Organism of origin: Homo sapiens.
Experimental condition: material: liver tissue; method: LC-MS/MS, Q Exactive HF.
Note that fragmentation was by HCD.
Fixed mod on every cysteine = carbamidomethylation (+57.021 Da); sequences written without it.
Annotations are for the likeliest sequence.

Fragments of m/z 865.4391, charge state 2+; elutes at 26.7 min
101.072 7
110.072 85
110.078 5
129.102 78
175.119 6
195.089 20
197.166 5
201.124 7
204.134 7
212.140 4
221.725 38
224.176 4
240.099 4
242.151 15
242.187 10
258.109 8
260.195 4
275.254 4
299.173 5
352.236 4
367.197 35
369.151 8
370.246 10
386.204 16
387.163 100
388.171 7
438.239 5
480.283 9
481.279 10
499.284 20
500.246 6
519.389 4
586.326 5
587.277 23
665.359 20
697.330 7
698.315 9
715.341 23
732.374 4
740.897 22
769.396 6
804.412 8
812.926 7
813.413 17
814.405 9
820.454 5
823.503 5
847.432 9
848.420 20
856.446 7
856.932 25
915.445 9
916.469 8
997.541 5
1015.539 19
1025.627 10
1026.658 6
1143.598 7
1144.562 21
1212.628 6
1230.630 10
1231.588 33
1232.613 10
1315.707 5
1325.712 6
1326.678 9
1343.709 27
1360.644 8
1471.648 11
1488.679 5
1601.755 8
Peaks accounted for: {"387.163": "y4", "500.246": "y5", "587.277": "y6", "715.341": "y7", "814.405": "y8", "915.445": "y9", "1144.562": "y11", "1231.588": "y12", "1360.644": "y13", "1488.679": "y14", "1601.755": "y15", "242.187": "b2", "370.246": "b3", "499.284": "b4", "586.326": "b5", "916.469": "b8", "1015.539": "b9", "1143.598": "b10", "1230.630": "b11", "1343.709": "b12", "740.897": "b13 2+", "769.396": "b14 2+", "812.926": "b15 2+", "369.151": "y4-H2O", "697.330": "y7-H2O", "698.315": "y7-NH3", "1471.648": "y14-NH3", "224.176": "b2-H2O", "352.236": "b3-H2O", "481.279": "b4-H2O", "997.541": "b9-H2O", "1212.628": "b11-H2O", "1325.712": "b12-H2O", "1326.678": "b12-NH3", "732.374": "b13-NH3 2+", "804.412": "b15-NH3 2+", "856.446": "parent-H2O 2+", "856.932": "parent-NH3 2+", "195.089": "int HG", "201.124": "int TV", "240.099": "int QE-H2O", "242.151": "int LQ", "258.109": "int QE", "101.072": "immonium Q", "110.072": "immonium H"}
Proposed sequence: KLQESTQTVQSLHGSS (99%)
Molecular formula: C71H120N22O28
Precursor error: -0.3 ppm
Matched intensity: 66%
From protein: Serine/threonine-protein kinase MRCK beta (CDC42BPB, Q9Y5S2)
Residues: 460-475
Species: Homo sapiens
Measured neutral mass: 1728.864 Da